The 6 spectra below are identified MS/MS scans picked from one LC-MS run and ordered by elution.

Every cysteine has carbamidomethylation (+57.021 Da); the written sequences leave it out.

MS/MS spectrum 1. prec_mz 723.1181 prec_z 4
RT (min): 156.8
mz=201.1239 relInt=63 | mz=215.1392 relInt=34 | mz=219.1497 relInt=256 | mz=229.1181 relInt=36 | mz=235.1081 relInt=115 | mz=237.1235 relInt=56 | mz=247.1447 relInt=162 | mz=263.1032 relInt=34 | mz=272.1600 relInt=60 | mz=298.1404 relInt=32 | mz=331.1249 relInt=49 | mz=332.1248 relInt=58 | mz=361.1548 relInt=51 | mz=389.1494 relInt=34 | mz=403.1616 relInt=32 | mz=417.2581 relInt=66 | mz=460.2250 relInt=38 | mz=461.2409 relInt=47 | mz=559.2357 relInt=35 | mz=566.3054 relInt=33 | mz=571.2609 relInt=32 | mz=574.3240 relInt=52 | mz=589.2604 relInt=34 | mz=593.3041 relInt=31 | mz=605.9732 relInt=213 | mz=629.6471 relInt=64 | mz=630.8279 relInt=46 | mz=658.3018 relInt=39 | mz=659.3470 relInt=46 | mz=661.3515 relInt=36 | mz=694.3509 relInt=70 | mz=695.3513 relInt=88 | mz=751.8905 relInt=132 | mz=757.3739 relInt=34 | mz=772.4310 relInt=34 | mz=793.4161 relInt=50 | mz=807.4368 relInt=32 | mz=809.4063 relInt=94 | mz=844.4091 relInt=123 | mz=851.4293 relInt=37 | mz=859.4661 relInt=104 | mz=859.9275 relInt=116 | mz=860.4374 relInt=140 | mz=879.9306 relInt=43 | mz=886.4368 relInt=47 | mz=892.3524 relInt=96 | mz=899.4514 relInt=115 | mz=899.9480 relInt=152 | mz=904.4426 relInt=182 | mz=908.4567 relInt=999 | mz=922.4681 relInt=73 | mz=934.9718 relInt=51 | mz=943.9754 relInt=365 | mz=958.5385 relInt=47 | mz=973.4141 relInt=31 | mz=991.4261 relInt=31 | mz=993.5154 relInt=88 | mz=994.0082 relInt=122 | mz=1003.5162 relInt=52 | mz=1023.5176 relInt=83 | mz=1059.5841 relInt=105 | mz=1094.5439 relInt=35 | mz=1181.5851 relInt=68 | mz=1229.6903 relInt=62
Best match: FVVDLSDQVAPTDIEEGMRVGVDRNK
How sure: 0.99
Close rivals: none in contention
Matched peaks: int(LS) (201.1239); a2 (219.1497); int(DL) (229.1181); b2 (247.1447); int(SDQ) (331.1249); y3 (417.2581); b4 (461.2409); y10^2 (566.3054); b5 (574.3240); y16^3 (605.9732); y17^3 (629.6471); y11^2 (630.8279); b6 (661.3515); y12^2 (695.3513); y13^2 (751.8905); y14^2 (809.4063); y15^2 (859.9275); b8-H2O (886.4368); y16-H2O^2 (899.4514); y16-NH3^2 (899.9480); b8 (904.4426); y16^2 (908.4567); y17-H2O^2 (934.9718); y17^2 (943.9754); y18^2 (993.5154); y18^2 13C (994.0082); b9 (1003.5162)
Probably co-isolated: DFSATDLTEFAAR [z=2] - b2 (263.1032); y5 (593.3041); y6 (694.3509); y7 (807.4368); y8 (922.4681); y9 (1023.5176); y10 (1094.5439); y11 (1181.5851)

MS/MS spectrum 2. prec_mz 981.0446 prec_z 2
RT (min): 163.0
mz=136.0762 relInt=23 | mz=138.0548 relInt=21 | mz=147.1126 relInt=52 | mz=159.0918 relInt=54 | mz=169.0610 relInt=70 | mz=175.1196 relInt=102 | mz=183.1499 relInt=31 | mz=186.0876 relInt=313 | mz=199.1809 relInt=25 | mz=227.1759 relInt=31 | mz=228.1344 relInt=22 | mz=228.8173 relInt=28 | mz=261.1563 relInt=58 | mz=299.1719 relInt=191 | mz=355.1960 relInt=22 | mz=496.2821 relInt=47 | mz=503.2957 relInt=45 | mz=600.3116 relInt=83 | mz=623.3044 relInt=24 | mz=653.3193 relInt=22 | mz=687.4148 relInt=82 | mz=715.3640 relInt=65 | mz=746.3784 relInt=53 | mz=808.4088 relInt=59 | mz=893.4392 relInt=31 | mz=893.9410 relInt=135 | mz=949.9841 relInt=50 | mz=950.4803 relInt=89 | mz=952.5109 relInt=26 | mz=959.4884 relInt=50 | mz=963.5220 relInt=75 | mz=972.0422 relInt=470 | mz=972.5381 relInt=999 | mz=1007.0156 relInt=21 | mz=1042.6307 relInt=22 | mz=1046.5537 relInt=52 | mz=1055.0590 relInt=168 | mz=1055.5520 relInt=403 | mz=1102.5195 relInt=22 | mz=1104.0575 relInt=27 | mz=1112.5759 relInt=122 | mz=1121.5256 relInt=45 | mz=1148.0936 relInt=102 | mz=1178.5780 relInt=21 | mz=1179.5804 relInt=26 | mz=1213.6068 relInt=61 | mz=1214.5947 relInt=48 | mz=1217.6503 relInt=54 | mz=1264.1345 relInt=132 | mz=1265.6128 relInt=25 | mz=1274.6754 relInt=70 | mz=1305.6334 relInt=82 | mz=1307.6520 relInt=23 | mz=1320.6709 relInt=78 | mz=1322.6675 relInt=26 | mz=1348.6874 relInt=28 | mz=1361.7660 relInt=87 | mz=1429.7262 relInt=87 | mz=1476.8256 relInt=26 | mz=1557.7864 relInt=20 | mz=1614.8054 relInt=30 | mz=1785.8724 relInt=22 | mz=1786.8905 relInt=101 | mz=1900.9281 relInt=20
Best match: QISRDYGVLLESAGIALR
How sure: 0.90
Close rivals: none in contention
Matched peaks: Imm-Y (136.0762); y1 (175.1196); b5 (600.3116); y7 (687.4148); parent-H2O^2 (972.0422); parent-NH3^2 (972.5381); y10 (1042.6307); b11 (1274.6754); y13 (1361.7660); y14 (1476.8256)

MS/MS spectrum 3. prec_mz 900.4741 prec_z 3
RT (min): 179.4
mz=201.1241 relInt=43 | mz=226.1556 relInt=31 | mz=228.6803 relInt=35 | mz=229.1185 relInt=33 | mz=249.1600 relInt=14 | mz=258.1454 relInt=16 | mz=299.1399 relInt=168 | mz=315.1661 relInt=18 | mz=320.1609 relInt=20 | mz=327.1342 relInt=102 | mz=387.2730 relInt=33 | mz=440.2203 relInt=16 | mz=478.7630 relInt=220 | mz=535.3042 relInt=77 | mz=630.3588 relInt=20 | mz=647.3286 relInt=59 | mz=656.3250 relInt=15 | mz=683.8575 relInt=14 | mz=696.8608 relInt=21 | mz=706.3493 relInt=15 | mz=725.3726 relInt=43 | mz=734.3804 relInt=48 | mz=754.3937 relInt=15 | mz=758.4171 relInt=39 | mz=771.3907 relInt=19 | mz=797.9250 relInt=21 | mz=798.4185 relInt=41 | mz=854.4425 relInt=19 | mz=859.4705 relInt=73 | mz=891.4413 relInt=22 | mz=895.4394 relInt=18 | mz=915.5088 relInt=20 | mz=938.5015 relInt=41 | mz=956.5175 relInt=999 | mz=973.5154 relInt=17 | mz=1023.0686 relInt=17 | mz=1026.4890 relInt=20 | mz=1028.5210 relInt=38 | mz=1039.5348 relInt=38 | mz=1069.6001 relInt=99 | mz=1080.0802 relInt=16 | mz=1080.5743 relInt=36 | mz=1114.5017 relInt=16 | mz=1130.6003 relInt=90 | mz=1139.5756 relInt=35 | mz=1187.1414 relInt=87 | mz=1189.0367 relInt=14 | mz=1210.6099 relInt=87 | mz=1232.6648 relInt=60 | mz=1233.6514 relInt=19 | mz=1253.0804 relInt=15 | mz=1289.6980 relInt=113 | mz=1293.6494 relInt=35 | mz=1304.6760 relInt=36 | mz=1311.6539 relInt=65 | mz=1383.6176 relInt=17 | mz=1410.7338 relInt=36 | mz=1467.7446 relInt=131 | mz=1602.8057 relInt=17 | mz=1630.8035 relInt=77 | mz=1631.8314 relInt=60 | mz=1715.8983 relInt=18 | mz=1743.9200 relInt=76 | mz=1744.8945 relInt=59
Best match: YYLTDVDRIATVGYLPTQQDVLR
How sure: 0.99
Close rivals: none in contention
Matched peaks: int(TV) (201.1241); int(TVG) (258.1454); a2 (299.1399); int(VGY) (320.1609); b2 (327.1342); y3 (387.2730); b3 (440.2203); y8^2 (478.7630); y9^2 (535.3042); y5 (630.3588); b11-H2O^2 (647.3286); b11^2 (656.3250); b12-H2O^2 (696.8608); b13-H2O^2 (725.3726); b13^2 (734.3804); y6 (758.4171); y7 (859.4705); y16^2 (915.5088); y8-H2O (938.5015); y8 (956.5175); b8 (1026.4890); y9 (1069.6001); y19^2 (1080.0802); y19^2 13C (1080.5743); y20^2 (1130.6003); b9 (1139.5756); y21^2 (1187.1414); b10 (1210.6099); y10 (1232.6648); y11 (1289.6980); b11-H2O (1293.6494); b11 (1311.6539); b12 (1410.7338); b13 (1467.7446); b14 (1630.8035); a15 (1715.8983); b15 (1743.9200)

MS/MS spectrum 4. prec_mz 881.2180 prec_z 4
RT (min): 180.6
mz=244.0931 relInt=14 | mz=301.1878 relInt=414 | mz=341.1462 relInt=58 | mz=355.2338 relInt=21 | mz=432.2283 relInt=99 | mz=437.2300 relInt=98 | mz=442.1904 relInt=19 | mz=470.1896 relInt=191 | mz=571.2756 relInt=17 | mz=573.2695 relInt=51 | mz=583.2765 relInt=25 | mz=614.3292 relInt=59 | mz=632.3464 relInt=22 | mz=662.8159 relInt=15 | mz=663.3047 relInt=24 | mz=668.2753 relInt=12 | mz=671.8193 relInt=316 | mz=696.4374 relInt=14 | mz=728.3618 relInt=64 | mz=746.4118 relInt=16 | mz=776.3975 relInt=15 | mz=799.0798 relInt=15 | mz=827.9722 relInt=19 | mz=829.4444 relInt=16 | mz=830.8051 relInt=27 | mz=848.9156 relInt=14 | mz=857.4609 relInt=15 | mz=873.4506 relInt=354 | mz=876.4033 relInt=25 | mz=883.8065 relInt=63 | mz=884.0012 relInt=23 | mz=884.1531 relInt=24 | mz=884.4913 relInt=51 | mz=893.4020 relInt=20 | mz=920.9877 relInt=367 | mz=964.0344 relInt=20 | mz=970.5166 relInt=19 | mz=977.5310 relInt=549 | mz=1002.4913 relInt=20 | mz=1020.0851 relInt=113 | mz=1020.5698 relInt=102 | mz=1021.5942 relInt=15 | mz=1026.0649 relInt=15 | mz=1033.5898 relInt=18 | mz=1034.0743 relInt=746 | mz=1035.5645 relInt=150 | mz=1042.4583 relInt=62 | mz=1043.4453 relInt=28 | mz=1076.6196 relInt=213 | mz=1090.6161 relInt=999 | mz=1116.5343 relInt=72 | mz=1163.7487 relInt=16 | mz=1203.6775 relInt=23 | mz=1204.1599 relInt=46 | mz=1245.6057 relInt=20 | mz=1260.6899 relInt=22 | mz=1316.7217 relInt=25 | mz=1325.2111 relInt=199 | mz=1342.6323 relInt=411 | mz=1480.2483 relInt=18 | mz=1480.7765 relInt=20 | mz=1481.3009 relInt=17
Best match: IANDIRFLGSGPRSGLGELILPENEPGSSIMPGK
How sure: 0.90
Close rivals: none in contention
Matched peaks: int(EN) (244.0931); y3 (301.1878); int(PEN) (341.1462); y4 (432.2283); y9^2 (437.2300); int(PENE) (470.1896); int(PGSSIM) (573.2695); b18^3 (614.3292); y6 (632.3464); y13-H2O^2 (662.8159); y13-NH3^2 (663.3047); y13^2 (671.8193); y14^2 (728.3618); y8 (776.3975); y9 (873.4506); b25^3 (883.8065); b18^2 (920.9877); b19^2 (977.5310); y10 (1002.4913); b20^2 (1034.0743); b21^2 (1090.6161); y11 (1116.5343); b24^2 (1260.6899); b25^2 (1325.2111); y13 (1342.6323)

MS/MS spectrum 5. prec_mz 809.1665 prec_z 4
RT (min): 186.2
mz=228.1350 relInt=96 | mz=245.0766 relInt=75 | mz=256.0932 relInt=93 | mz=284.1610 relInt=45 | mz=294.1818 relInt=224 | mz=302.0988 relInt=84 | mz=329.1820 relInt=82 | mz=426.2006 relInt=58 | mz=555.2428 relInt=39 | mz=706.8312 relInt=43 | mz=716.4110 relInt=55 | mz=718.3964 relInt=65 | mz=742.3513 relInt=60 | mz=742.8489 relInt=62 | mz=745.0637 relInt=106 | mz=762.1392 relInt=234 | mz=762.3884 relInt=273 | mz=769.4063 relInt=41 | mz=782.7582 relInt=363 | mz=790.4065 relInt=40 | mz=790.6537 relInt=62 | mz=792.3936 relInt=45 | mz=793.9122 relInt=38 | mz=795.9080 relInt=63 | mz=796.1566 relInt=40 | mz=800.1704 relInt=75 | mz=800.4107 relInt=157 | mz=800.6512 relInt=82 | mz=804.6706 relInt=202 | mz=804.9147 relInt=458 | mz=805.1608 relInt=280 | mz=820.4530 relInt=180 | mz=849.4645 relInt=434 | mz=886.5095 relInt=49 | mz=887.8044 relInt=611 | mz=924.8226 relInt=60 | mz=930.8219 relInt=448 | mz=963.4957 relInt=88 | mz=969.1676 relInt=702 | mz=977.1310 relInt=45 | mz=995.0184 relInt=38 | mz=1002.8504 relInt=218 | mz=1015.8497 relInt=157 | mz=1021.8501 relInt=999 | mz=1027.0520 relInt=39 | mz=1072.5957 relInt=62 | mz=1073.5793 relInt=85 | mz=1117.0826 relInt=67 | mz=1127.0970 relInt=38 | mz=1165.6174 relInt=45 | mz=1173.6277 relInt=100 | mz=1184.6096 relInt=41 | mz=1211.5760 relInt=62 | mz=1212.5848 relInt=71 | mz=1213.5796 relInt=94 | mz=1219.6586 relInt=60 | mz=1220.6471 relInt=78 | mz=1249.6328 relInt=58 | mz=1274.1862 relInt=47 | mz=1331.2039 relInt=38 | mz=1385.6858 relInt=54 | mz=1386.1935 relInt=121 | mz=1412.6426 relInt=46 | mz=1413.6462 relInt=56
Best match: GLGTDEDSILNLLTSRSNAQRQEIAQEFK
How sure: 0.90
Close rivals: none in contention
Matched peaks: b3 (228.1350); int(DE) (245.0766); y2 (294.1818); b4 (329.1820); b5-H2O (426.2006); b6-H2O (555.2428); y19^3 (745.0637); y20^3 (782.7582); parent-H2O^4 (804.6706); parent-NH3^4 (804.9147); parent-NH3^4 13C (805.1608); y21^3 (820.4530); y22^3 (849.4645); y23^3 (887.8044); y24^3 (930.8219); y25^3 (969.1676); y17-NH3^2 (995.0184); y26^3 (1002.8504); y27^3 (1021.8501); y19^2 (1117.0826); y20^2 (1173.6277); b12-NH3 (1211.5760); b12-NH3 13C (1212.5848); b12-NH3 13C2 (1213.5796); y23^2 (1331.2039)

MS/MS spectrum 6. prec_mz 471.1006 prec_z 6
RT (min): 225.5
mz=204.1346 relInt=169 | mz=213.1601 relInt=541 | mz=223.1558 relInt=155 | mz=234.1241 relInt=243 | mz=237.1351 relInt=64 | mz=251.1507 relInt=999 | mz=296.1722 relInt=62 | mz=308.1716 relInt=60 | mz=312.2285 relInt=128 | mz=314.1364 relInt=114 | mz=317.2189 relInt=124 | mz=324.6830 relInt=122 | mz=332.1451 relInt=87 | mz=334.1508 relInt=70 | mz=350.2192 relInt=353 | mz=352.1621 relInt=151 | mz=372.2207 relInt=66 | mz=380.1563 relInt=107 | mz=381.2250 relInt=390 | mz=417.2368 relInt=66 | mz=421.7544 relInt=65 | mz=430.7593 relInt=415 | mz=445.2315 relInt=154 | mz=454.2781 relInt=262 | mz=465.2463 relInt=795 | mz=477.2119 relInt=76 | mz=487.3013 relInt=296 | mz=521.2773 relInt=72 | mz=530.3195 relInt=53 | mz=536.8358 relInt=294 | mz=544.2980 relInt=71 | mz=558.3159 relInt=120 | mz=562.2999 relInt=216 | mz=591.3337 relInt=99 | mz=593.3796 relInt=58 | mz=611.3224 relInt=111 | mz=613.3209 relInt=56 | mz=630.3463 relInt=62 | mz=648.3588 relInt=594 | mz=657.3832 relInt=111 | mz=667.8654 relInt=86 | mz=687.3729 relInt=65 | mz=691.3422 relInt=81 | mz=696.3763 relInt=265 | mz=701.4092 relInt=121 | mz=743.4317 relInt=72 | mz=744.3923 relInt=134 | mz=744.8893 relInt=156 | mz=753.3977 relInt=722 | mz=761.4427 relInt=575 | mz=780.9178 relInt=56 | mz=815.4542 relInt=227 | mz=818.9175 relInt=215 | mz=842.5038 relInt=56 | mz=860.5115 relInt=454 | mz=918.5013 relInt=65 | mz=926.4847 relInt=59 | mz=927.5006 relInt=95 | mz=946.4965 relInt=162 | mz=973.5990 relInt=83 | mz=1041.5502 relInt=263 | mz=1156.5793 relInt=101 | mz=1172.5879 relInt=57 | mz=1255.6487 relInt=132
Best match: LHVDPENFRLLGNMIVIVLGHHLGK
How sure: 0.99
Close rivals: none in contention
Matched peaks: y2 (204.1346); int(IV) (213.1601); a2 (223.1558); int(HV) (237.1351); b2 (251.1507); y5^2 (296.1722); int(LGH) (308.1716); int(VIV) (312.2285); y3 (317.2189); y6^2 (324.6830); int(GHH) (332.1451); b3 (350.2192); int(HVD) (352.1621); y7^2 (381.2250); y8^2 (430.7593); int(LGHH) (445.2315); y4 (454.2781); b4 (465.2463); y9^2 (487.3013); y10^2 (536.8358); b5 (562.2999); y5 (591.3337); y11^2 (593.3796); b10^2 (611.3224); y6 (648.3588); b11^2 (667.8654); b12-H2O^2 (687.3729); b6 (691.3422); b12^2 (696.3763); b13-H2O^2 (744.3923); b13-NH3^2 (744.8893); b13^2 (753.3977); y7 (761.4427); b14^2 (818.9175); y8 (860.5115); y9 (973.5990)

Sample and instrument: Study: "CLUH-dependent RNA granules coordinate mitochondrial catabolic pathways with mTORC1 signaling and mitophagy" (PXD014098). The sample derives from Mus musculus. Experimental condition: material: primary hepatocytes; genotype: liver-specific Cluh knockout. Peptides were produced with trypsin as the protease. Which instrument and fragmentation? Q Exactive and HCD.